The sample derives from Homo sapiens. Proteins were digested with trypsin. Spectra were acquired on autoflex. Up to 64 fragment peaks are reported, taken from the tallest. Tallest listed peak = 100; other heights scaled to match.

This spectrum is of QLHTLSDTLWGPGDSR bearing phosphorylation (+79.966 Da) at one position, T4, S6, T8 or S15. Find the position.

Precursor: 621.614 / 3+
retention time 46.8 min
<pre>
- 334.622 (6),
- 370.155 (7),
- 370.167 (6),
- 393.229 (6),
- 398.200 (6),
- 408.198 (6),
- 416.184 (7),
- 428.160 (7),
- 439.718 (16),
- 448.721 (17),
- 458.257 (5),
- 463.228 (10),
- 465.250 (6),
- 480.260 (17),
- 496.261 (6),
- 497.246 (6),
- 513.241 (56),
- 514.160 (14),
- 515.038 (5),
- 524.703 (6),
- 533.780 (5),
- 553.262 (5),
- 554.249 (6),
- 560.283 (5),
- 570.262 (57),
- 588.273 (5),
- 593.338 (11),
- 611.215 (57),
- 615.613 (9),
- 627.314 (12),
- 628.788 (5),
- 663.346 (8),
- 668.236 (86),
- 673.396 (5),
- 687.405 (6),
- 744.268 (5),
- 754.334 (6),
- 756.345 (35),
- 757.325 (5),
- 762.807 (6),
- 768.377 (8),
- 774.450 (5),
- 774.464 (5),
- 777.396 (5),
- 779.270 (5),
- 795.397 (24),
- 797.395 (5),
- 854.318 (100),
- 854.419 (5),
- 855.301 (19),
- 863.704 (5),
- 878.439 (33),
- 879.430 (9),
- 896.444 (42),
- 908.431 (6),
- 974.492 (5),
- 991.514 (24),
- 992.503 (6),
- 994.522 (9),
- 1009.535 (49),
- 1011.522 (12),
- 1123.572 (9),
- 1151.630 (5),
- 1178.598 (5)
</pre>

QLHTLSDTLWGPGDS[Phospho]R, with S15 as the site. Ion evidence (y5 at 611.215, y6 at 668.236 and y7 at 854.318) fits S15, not T8. There is a fit between y5 at 611.215, y6 at 668.236 and y7 at 854.318 and S15, and none between y5 at 611.215, y6 at 668.236 and y7 at 854.318 and S6. S15 accounts for y5 at 611.215, y6 at 668.236 and y7 at 854.318, which T4 cannot do.

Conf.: 99%
Peak annotations:
854.318	y7
668.236	y6
611.215	y5
570.262	y6-98
513.241	y5-98
1009.535	b9
896.444	b8
756.345	y7-98
878.439	b8-18
991.514	b9-18
795.397	b7
480.260	b4
448.721	b8^2+
439.718	b8-18^2+
514.160	y4
593.338	b5
463.228	b4-17
615.613	precursor-18^3+
879.430	b8-17
663.346	b6-17
416.184	y4-98
992.503	b9-17
496.261	b9-18^2+
334.622	y6^2+
398.200	b7^2+
777.396	b7-18